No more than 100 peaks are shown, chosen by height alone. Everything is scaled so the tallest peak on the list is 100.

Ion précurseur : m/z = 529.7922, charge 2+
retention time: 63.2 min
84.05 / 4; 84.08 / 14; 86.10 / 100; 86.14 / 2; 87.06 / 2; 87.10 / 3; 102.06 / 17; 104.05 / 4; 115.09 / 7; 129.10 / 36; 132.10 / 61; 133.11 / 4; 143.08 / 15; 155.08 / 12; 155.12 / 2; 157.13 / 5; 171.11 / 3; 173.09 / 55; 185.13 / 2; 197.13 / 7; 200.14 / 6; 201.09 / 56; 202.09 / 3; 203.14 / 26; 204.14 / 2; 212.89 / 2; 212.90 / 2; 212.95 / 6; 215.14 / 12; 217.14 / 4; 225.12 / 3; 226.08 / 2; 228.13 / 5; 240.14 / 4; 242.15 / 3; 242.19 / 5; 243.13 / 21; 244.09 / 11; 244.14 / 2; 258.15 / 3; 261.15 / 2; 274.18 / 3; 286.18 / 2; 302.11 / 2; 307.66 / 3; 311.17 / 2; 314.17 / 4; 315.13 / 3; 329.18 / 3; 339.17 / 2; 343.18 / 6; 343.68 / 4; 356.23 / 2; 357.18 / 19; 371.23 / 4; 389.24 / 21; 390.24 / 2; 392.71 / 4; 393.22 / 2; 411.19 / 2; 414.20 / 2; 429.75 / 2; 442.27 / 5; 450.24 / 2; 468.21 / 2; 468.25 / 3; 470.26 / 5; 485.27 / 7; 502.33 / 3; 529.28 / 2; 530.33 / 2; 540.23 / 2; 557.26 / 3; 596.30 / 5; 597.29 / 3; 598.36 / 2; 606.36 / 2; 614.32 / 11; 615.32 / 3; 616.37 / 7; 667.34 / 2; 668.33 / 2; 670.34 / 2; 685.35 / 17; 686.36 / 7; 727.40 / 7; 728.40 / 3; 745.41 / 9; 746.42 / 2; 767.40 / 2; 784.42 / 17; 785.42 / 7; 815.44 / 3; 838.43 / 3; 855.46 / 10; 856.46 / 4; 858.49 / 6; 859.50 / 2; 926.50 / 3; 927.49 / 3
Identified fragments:
  132.10 y1
  261.15 y2
  389.24 y3
  502.33 y4
  616.37 y5
  745.41 y6
  858.49 y7
  429.75 y7^2
  201.09 b2
  314.17 b3
  557.26 b5
  670.34 b6
  243.13 y2-18
  371.23 y3-18
  598.36 y5-18
  727.40 y6-18
  540.23 b5-17
  173.09 a2
  286.18 a3
  200.14 int(NI-28)
  226.08 int(EN-18)
  228.13 int(NI)
  240.14 int(KE-18)
  242.19 int(IK)
  244.09 int(EN)
  258.15 int(KE)
  339.17 int(IEN-18)
  356.23 int(NIK)
  357.18 int(IEN)
  470.26 int(IENI)
  485.27 int(ENIK)
  84.05 Imm-E-18
  84.08 Imm-K-17
  86.10 Imm-L/I
  87.06 Imm-N
  102.06 Imm-E
  87.10 Imm-L/I+i
  133.11 y1+i
  202.09 b2+i
  244.14 y2-18+i
  390.24 y3+i
  728.40 y6-18+i
  746.42 y6+i
  859.50 y7+i
Proposed sequence: AEIENIKEL [99%]
PTMs: none
Elemental formula: C46H79N11O17
Calculated mass: 1057.5655 Da
Mass error: +4.1 ppm
Intensity explained: 62%
Bond coverage: 7 of 8
Protein match: Intraflagellar transport-associated protein (IFTAP, Q86VG3)
Location: 195-203
Species: Homo sapiens
Precursor neutral mass: 1057.570 Da
Residues the ladder does not order: A1-E2

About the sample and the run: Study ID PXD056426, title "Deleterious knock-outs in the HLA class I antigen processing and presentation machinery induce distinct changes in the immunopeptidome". Sample from Homo sapiens. The sample: strain: HAP1; material: cultured cells; extract: HLA class I immunopeptides (W6/32 immunoprecipitation). A protease was not used on the sample before the peptides were measured. Spectra were recorded on Q Exactive HF using HCD fragmentation.